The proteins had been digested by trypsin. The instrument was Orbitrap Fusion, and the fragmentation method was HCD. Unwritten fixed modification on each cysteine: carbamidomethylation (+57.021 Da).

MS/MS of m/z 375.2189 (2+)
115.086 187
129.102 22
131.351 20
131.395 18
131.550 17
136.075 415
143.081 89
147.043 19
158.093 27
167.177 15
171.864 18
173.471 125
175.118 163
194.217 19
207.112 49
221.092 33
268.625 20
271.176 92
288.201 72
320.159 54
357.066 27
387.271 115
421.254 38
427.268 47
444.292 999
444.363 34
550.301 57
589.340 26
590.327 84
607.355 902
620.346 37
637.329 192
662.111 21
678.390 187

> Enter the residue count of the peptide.
It has 7 residues.

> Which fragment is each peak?
115.086	a2
136.075	Y immonium
143.081	b2
158.093	y1-NH3
175.118	y1
221.092	internal YG
271.176	y2-NH3
288.201	y2
320.159	internal YGV
387.271	y3
427.268	y4-NH3
444.292	y4
590.327	y5-NH3
607.355	y5
678.390	y6

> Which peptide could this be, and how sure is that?
AAYGVLR, 99%

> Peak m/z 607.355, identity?
It is y5 at m/z 607.355: the last 5 residues (YGVLR), charge 1+.

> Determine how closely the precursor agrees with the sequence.
The theoretical m/z is 375.2189, which gives an error of +0.1 ppm.

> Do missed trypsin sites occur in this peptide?
Missed sites: 0.

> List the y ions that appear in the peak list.
y1, y2, y3, y4, y5 and y6.